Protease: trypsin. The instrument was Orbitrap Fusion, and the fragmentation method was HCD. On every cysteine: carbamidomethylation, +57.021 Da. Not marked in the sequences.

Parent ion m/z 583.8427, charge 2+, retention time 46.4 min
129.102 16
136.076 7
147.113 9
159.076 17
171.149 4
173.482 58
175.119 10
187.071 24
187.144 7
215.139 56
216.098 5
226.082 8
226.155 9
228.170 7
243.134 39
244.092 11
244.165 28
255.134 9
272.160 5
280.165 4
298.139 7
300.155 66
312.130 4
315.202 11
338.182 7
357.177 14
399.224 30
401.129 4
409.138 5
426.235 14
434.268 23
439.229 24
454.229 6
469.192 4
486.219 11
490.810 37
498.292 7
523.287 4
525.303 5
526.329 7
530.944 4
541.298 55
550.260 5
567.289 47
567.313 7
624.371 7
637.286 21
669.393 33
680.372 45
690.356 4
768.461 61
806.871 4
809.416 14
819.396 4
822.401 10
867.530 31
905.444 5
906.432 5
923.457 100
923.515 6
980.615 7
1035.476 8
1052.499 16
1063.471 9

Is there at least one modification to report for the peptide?
No, there is none to report.

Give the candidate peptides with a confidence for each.
1. DALVVKPEAPK (almost certain)

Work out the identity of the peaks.
129.102 is y1-H2O, 147.113 is y1, 159.076 is a2, 187.071 is b2, 226.155 is y2-H2O, 228.170 is VK internal, 244.165 is y2, 272.160 is a3, 298.139 is PEA internal, 300.155 is b3, 315.202 is y3, 399.224 is b4, 426.235 is y4-H2O, 434.268 is y8++, 490.810 is y9++, 498.292 is b5, 523.287 is y5-H2O, 526.329 is y10++, 541.298 is y5, 669.393 is y6, 768.461 is y7, 867.530 is y8, 923.515 is b9, 980.615 is y9

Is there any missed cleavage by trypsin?
No.

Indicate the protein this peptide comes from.
Adenylosuccinate synthetase, chloroplastic (PURA, A8IW34), residues 452 to 462.

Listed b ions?
b2, b3, b4, b5 and b9.